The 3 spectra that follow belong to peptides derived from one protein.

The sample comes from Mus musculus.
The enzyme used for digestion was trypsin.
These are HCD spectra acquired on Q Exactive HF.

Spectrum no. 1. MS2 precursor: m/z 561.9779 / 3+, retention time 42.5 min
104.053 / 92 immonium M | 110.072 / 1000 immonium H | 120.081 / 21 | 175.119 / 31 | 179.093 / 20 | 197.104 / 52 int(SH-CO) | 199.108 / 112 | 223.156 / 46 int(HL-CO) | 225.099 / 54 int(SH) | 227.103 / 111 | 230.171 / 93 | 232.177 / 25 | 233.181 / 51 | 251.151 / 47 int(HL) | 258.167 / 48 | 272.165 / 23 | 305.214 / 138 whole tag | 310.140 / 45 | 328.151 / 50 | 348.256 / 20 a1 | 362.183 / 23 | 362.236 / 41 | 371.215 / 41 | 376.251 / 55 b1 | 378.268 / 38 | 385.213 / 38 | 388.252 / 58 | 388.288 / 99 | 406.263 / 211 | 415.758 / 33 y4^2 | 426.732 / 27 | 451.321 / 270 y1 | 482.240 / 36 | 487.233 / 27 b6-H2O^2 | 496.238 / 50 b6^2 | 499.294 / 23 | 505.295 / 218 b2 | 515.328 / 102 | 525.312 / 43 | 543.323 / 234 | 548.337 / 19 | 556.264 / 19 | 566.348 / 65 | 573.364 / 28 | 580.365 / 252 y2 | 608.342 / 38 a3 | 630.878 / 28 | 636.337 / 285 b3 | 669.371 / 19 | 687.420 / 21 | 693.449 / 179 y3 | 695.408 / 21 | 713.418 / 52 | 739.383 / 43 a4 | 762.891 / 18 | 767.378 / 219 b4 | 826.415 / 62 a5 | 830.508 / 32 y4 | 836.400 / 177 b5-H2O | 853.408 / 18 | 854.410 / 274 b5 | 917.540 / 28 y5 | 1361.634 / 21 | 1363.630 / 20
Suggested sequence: (+304.21)-AEMMSHLEK(+304.21)
ID confidence: 0.99

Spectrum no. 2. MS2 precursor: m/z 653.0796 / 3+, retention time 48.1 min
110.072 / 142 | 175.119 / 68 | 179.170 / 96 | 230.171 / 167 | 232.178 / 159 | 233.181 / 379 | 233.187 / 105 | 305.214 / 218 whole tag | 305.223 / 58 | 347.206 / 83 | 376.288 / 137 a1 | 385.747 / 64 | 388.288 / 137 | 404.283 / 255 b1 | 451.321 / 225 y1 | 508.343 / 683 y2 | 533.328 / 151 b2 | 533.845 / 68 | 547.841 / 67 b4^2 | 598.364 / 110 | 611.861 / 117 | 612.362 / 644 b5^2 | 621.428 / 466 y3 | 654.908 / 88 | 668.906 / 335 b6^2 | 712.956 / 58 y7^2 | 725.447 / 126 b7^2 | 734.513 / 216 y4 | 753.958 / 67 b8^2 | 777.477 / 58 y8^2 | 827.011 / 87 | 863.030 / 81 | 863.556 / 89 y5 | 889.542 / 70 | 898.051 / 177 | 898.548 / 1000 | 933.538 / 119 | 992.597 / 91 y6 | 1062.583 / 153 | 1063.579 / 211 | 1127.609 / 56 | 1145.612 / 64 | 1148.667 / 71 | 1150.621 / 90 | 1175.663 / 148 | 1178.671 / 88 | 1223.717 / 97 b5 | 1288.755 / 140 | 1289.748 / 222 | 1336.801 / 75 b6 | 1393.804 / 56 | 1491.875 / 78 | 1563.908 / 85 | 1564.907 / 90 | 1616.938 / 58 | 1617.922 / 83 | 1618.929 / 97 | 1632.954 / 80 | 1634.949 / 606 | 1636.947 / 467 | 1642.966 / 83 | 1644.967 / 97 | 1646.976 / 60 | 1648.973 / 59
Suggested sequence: (+304.21)-VEK(+304.21)EEIIGK(+304.21)
ID confidence: 0.99

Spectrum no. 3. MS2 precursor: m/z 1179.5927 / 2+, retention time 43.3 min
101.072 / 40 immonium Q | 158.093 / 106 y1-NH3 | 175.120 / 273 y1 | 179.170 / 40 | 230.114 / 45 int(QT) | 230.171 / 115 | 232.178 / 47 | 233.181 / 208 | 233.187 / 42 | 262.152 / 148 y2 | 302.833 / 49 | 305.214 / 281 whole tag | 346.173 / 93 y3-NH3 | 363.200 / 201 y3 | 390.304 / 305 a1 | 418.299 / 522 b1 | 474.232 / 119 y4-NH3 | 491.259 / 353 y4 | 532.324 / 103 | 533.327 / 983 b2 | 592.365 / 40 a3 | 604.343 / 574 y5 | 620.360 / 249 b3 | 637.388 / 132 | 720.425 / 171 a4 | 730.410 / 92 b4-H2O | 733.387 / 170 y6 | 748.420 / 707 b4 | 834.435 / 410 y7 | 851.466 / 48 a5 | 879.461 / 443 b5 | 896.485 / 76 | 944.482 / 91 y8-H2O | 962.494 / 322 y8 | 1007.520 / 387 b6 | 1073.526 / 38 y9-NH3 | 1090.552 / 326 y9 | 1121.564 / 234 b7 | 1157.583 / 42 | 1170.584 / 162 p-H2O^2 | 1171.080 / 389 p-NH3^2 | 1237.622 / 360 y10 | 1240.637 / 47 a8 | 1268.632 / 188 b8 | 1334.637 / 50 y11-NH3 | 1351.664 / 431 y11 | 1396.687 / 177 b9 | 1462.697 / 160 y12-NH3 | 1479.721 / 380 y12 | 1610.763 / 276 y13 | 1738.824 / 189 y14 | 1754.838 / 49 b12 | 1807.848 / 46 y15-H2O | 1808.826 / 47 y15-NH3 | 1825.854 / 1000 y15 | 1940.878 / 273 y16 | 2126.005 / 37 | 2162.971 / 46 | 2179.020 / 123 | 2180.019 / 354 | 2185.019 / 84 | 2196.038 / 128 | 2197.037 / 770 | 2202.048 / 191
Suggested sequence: (+304.21)-LDSQMQNFQQTEIQTSR
ID confidence: 0.99

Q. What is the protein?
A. Xin actin-binding repeat-containing protein 2 (Xirp2, Q4U4S6).